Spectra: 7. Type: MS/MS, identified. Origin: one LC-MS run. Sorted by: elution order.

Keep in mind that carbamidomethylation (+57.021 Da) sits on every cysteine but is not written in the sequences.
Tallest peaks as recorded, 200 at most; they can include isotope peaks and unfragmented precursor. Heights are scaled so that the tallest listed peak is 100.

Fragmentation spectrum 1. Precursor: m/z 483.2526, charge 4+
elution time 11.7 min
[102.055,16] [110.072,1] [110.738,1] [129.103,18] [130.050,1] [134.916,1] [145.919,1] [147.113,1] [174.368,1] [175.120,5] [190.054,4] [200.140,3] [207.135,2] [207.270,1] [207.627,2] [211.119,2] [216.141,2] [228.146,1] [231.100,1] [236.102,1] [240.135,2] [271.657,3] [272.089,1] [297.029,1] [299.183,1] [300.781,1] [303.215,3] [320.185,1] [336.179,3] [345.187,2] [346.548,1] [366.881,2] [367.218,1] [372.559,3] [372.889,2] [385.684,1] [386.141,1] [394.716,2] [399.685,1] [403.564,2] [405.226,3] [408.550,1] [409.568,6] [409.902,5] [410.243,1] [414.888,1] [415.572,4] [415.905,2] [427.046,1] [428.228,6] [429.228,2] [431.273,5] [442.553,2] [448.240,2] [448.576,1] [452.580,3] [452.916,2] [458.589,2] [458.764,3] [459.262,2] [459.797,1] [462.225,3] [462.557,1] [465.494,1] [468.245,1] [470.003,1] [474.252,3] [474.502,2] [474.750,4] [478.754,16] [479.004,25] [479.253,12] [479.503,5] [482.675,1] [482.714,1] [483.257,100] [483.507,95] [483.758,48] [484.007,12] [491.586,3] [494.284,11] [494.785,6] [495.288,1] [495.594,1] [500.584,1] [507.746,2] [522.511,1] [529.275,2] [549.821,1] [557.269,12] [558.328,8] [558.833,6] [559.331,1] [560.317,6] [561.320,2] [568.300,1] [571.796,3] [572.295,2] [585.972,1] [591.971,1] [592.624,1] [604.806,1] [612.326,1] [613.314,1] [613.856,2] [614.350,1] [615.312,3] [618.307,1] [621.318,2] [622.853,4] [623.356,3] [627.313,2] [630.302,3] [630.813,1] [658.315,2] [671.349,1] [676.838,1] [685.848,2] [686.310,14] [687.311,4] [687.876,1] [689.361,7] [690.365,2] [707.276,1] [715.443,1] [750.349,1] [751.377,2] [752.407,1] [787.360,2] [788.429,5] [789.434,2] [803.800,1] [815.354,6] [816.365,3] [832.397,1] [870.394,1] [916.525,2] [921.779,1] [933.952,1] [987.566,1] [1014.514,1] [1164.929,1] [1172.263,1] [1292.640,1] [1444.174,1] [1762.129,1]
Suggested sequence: ARAEEEEKAKVEEQKR (very strong, 99%)
Interpreted peaks: 102.06 (Imm-E), 175.12 (y1+), 200.14 (internal-KA), 207.63 (y3-NH3++), 211.12 (b2-NH3+), 216.14 (y3++), 228.15 (b2+), 271.66 (y4-H2O++), 299.18 (b3+), 303.22 (y2+), 336.18 (y5-H2O++), 345.19 (y5++), 372.56 (y9+++), 372.89 (y9+++ isotope), 394.72 (y6++), 415.57 (y10+++), 415.91 (y10+++ isotope), 428.23 (b4+), 429.23 (b4+ isotope), 431.27 (y3+), 458.59 (y11+++), 458.76 (y7++), 459.26 (y7++ isotope), 465.49 (y15++++), 478.75 (parent-H2O++++), 479.00 (parent-NH3++++), 479.25 (parent-NH3++++ isotope), 479.50 (parent-NH3++++ 2nd isotope), 483.26 (parent++++), 483.51 (parent++++ isotope), 483.76 (parent++++ 2nd isotope), 484.01 (parent++++ 3rd isotope), 494.28 (y8++), 494.79 (y8++ isotope), 495.29 (y8++ 2nd isotope), 500.58 (b13+++), 507.75 (b9++), 529.28 (a5+), 549.82 (y9-NH3++), 557.27 (b5+), 558.33 (y9++), 558.83 (y9++ isotope), 559.33 (y9++ 2nd isotope), 560.32 (y4+), 561.32 (y4+ isotope), 568.30 (y14+++), 571.80 (b10++), 572.30 (b10++ isotope), 585.97 (b15+++), 612.33 (b11-H2O++), 613.86 (y10-H2O++), 622.85 (y10++), 623.36 (y10++ isotope), 658.32 (a6+), 671.35 (y5-H2O+), 676.84 (b12-H2O++), 685.85 (b12++), 686.31 (b6+), 687.31 (b6+ isotope), 689.36 (y5+), 690.37 (y5+ isotope), 787.36 (a7+), 788.43 (y6+), 789.43 (y6+ isotope), 815.35 (b7+), 916.53 (y7+), 987.57 (y8+)

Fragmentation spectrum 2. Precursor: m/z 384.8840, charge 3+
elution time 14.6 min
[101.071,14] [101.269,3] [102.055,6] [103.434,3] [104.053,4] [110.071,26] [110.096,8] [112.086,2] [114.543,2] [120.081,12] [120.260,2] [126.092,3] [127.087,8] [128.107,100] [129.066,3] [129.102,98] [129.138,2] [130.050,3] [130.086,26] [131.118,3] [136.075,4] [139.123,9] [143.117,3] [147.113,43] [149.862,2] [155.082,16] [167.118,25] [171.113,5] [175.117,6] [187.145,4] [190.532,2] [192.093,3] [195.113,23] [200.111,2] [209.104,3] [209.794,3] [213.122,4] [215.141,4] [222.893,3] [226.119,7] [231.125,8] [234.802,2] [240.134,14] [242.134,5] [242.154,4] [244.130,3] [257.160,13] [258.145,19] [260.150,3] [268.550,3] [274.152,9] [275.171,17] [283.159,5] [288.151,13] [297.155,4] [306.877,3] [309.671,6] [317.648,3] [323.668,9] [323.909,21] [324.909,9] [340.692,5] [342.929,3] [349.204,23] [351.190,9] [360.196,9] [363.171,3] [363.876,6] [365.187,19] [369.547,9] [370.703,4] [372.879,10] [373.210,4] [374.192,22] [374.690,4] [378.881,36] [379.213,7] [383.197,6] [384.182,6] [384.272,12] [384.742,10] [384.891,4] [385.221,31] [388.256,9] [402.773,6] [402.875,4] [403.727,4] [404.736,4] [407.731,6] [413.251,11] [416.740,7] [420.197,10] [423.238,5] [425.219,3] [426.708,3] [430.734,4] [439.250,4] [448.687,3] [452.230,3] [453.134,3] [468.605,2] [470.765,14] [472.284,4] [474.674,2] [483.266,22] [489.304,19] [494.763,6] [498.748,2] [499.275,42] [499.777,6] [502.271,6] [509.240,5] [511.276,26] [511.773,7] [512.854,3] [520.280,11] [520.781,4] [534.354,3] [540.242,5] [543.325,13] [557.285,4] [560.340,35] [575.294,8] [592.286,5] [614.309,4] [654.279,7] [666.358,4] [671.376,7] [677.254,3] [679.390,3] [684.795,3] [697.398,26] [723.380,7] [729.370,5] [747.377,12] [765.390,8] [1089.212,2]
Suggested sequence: [+42.0106]-LGDKHATLQK (very strong, 99%)
Interpreted peaks: 101.07 (Imm-Q), 110.07 (Imm-H), 128.11 (a1+), 129.10 (y1-H2O+), 130.09 (y1-NH3+), 147.11 (y1+), 187.15 (internal-TL-CO), 195.11 (b2-H2O+), 209.10 (internal-HA), 213.12 (b2+), 215.14 (internal-TL), 244.13 (internal-DK), 257.16 (y2-H2O+), 258.15 (y2-NH3+), 275.17 (y2+), 288.15 (b5-H2O++), 297.16 (b5++), 323.67 (b6-H2O++), 340.69 (y6-NH3++), 349.20 (y6++), 374.19 (b7-H2O++), 374.69 (b7-H2O++ isotope), 378.88 (parent-H2O+++), 379.21 (parent-H2O+++ isotope), 383.20 (b7++), 388.26 (y3+), 404.74 (y7-NH3++), 413.25 (y7++), 423.24 (internal-HATL), 430.73 (b8-H2O++), 470.77 (y8++), 489.30 (y4+), 494.76 (b9-H2O++), 499.28 (y9++), 499.78 (y9++ isotope), 560.34 (y5+), 575.29 (b5-H2O+), 679.39 (y6-H2O+), 697.40 (y6+), 747.38 (b7-H2O+), 765.39 (b7+)

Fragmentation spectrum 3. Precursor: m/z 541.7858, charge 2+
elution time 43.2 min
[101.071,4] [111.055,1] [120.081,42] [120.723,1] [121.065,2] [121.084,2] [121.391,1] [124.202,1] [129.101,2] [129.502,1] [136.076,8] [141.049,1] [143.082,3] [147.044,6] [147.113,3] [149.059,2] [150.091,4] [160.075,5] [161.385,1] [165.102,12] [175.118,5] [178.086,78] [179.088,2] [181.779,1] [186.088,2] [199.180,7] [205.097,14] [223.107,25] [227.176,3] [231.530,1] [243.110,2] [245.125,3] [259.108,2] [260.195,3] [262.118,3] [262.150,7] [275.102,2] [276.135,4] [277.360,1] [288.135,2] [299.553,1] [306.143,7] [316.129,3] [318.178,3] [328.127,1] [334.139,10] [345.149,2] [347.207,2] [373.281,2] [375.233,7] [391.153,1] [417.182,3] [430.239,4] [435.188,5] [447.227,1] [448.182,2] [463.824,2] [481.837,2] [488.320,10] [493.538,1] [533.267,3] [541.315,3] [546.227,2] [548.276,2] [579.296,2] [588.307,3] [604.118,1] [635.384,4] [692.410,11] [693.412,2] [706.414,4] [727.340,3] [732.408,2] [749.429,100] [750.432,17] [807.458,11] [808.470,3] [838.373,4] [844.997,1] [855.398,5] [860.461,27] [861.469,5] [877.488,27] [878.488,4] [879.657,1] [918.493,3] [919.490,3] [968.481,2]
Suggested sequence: [+42.0106]-YQGGFLISR (very strong, 99%)
Interpreted peaks: 101.07 (Imm-Q), 120.08 (Imm-F), 121.08 (Imm-F isotope), 136.08 (Imm-Y), 175.12 (y1+), 178.09 (a1+), 179.09 (a1+ isotope), 186.09 (internal-QG), 199.18 (internal-LI-CO), 205.10 (internal-GF), 227.18 (internal-LI), 243.11 (internal-QGG), 245.13 (y2-NH3+), 262.12 (internal-GGF), 262.15 (y2+), 306.14 (a2+), 316.13 (b2-H2O+), 318.18 (internal-GFL), 334.14 (b2+), 375.23 (y3+), 430.24 (y8-H2O++), 448.18 (b4+), 488.32 (y4+), 533.27 (parent-NH3++), 635.38 (y5+), 692.41 (y6+), 693.41 (y6+ isotope), 732.41 (y7-NH3+), 749.43 (y7+), 750.43 (y7+ isotope), 860.46 (y8-NH3+), 861.47 (y8-NH3+ isotope), 877.49 (y8+), 878.49 (y8+ isotope)

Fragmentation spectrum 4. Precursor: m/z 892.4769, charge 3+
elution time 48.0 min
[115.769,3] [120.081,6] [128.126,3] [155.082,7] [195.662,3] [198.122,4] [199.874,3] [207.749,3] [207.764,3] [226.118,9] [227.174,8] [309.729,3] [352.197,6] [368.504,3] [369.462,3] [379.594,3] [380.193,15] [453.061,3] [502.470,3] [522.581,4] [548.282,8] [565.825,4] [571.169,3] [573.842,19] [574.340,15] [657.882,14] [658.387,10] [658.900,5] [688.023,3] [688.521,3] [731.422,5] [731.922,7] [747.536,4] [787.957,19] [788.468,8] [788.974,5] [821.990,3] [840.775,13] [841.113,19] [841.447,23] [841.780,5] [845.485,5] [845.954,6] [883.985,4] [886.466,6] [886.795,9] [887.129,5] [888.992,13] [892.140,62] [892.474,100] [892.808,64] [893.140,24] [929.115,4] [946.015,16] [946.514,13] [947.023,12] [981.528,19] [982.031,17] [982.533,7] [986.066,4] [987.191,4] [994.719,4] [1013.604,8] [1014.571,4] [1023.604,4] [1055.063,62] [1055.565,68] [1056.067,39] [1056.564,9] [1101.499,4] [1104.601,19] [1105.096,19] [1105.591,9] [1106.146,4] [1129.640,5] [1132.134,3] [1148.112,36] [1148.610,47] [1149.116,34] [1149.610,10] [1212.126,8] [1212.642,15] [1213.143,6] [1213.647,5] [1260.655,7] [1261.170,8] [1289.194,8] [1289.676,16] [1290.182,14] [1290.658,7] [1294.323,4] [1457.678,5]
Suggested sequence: PGPQSVFANSDLFPAPPQIPSRPVR selected as M+1 (strong, 90%)
Interpreted peaks: 120.08 (Imm-F), 155.08 (b2+), 198.12 (internal-PQ-CO), 226.12 (internal-PQ), 352.20 (a4+), 380.19 (b4+), 548.28 (b6-H2O+), 573.84 (y10++), 574.34 (y10++ isotope), 657.88 (y12++), 658.39 (y12++ isotope), 731.42 (y13++), 731.92 (y13++ isotope), 787.96 (y14++), 845.49 (y15++), 886.47 (parent-NH3+++), 886.80 (parent-NH3+++ isotope), 887.13 (parent-NH3+++ 2nd isotope), 888.99 (y16++), 892.14 (parent+++), 892.47 (parent+++ isotope), 892.81 (parent+++ 2nd isotope), 893.14 (parent+++ 3rd isotope), 946.02 (y17++), 946.51 (y17++ isotope), 947.02 (y17++ 2nd isotope), 981.53 (y18++), 982.03 (y18++ isotope), 982.53 (y18++ 2nd isotope), 1055.06 (y19++), 1055.57 (y19++ isotope), 1056.07 (y19++ 2nd isotope), 1056.56 (y19++ 3rd isotope), 1104.60 (y20++), 1105.10 (y20++ isotope), 1105.59 (y20++ 2nd isotope), 1129.64 (y10-NH3+), 1148.11 (y21++), 1148.61 (y21++ isotope), 1149.12 (y21++ 2nd isotope), 1149.61 (y21++ 3rd isotope), 1212.13 (y22++), 1260.66 (y23++), 1289.19 (y24++), 1457.68 (b14+)

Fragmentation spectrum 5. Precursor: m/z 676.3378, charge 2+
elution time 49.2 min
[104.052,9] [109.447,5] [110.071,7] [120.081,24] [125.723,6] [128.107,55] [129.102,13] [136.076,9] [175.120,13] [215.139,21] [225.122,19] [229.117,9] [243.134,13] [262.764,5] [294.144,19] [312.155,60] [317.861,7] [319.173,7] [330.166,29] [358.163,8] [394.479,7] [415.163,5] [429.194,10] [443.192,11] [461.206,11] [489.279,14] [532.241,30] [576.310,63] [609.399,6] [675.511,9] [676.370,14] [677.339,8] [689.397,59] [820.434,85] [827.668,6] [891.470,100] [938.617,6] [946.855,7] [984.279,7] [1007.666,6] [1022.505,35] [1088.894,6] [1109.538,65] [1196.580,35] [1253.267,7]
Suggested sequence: [+42.0106]-LSSMAMISGLSGR (very strong, 99%)
Interpreted peaks: 104.05 (Imm-M), 128.11 (a1+), 175.12 (y1+), 215.14 (a2+), 225.12 (b2-H2O+), 243.13 (b2+), 312.16 (b3-H2O+), 319.17 (y3+), 330.17 (b3+), 443.19 (b4-H2O+), 461.21 (b4+), 489.28 (y5+), 532.24 (b5+), 576.31 (y6+), 689.40 (y7+), 820.43 (y8+), 891.47 (y9+), 1022.51 (y10+), 1109.54 (y11+), 1196.58 (y12+)

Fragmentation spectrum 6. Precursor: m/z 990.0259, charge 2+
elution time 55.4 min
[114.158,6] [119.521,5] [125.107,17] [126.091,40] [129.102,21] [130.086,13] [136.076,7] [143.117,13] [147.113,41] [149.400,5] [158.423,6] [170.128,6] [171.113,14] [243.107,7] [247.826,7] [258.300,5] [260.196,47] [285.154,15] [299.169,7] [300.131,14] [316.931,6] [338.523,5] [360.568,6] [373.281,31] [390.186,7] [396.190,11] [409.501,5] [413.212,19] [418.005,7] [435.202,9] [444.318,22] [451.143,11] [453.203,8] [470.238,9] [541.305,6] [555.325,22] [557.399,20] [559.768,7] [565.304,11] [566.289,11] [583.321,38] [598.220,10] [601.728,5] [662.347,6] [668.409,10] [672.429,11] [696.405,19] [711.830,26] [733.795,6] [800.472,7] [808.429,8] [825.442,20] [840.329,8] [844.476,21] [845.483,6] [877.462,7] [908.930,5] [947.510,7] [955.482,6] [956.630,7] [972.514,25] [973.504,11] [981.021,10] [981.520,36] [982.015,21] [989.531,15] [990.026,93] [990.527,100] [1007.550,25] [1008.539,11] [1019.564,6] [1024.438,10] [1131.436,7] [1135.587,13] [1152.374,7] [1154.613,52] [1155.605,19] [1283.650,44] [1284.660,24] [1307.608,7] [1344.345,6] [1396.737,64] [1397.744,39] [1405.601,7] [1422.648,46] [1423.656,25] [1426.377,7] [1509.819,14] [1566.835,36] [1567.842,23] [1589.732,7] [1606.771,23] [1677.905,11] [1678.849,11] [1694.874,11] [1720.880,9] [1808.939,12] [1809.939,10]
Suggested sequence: [+42.0106]-KNQGILEFYGDDIALLK (very strong, 99%)
Interpreted peaks: 129.10 (y1-H2O+), 130.09 (y1-NH3+), 136.08 (Imm-Y), 143.12 (a1+), 147.11 (y1+), 171.11 (b1+), 243.11 (internal-NQ), 260.20 (y2+), 285.15 (b2+), 299.17 (internal-QGI), 300.13 (internal-NQG), 373.28 (y3+), 396.19 (b3-NH3+), 413.21 (b3+), 444.32 (y4+), 451.14 (internal-YGDD), 453.20 (b4-NH3+), 470.24 (b4+), 555.33 (a5+), 557.40 (y5+), 565.30 (b5-H2O+), 566.29 (b5-NH3+), 583.32 (b5+), 668.41 (a6+), 672.43 (y6+), 696.41 (b6+), 711.83 (b12++), 808.43 (b7-NH3+), 825.44 (b7+), 844.48 (y8+), 845.48 (y8+ isotope), 955.48 (b8-NH3+), 972.51 (b8+), 981.02 (parent-H2O++), 981.52 (parent-NH3++), 982.02 (parent-NH3++ isotope), 990.03 (parent++), 990.53 (parent++ isotope), 1007.55 (y9+), 1135.59 (b9+), 1154.61 (y10+), 1283.65 (y11+), 1284.66 (y11+ isotope), 1307.61 (b11+), 1396.74 (y12+), 1397.74 (y12+ isotope), 1422.65 (b12+), 1423.66 (b12+ isotope), 1509.82 (y13+), 1566.84 (y14+), 1567.84 (y14+ isotope), 1589.73 (b14-NH3+), 1606.77 (b14+), 1694.87 (y15+), 1808.94 (y16+), 1809.94 (y16+ isotope)

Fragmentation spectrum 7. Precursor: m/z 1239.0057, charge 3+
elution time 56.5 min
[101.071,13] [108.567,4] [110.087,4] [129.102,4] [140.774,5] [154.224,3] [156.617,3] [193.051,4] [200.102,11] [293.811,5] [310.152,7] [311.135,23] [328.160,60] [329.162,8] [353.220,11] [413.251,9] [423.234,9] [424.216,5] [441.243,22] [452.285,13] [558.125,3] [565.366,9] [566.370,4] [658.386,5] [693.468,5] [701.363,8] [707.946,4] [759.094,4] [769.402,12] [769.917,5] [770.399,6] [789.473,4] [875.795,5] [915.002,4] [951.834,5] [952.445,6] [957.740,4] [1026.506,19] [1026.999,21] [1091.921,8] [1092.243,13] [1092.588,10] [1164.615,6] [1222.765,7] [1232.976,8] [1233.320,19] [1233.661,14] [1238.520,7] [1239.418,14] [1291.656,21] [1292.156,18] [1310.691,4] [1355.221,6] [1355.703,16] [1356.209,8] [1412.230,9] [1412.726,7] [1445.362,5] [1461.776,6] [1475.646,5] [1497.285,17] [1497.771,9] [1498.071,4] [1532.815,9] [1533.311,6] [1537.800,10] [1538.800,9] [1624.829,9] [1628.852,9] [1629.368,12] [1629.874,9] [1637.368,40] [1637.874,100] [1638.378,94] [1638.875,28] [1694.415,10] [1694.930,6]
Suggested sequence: QAQIPLAAVIKPFATIPSN[+0.9840]ESPLYLVNHGESGPVR (strong, 90%)
Interpreted peaks: 101.07 (a1+), 200.10 (b2+), 310.15 (b3-H2O+), 311.14 (b3-NH3+), 328.16 (b3+), 329.16 (b3+ isotope), 353.22 (internal-PLAA), 413.25 (a4+), 423.23 (b4-H2O+), 424.22 (b4-NH3+), 441.24 (b4+), 452.29 (internal-QIPL), 565.37 (internal-PLAAVI), 566.37 (internal-PLAAVI isotope), 701.36 (y7+), 769.40 (y14++), 952.45 (y9+), 1164.62 (y11+), 1232.98 (parent-H2O+++), 1233.32 (parent-H2O+++ isotope), 1233.66 (parent-H2O+++ 2nd isotope), 1291.66 (y24++), 1292.16 (y24++ isotope), 1355.70 (y25++), 1356.21 (y25++ isotope), 1412.23 (y26++), 1412.73 (y26++ isotope), 1461.78 (y27++), 1497.29 (y28++), 1532.82 (y29++), 1533.31 (y29++ isotope), 1537.80 (y14+), 1538.80 (y14+ isotope), 1624.83 (y15+), 1628.85 (y31-H2O++), 1637.87 (y31++), 1638.38 (y31++ isotope), 1638.88 (y31++ 2nd isotope), 1694.42 (y32++), 1694.93 (y32++ isotope)

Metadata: Sample species: Homo sapiens. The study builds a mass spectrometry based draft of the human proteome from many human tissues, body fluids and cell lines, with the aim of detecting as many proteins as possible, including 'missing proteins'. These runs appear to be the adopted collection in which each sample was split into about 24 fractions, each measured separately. The digest was prepared with trypsin. Ion dissociation was performed by HCD.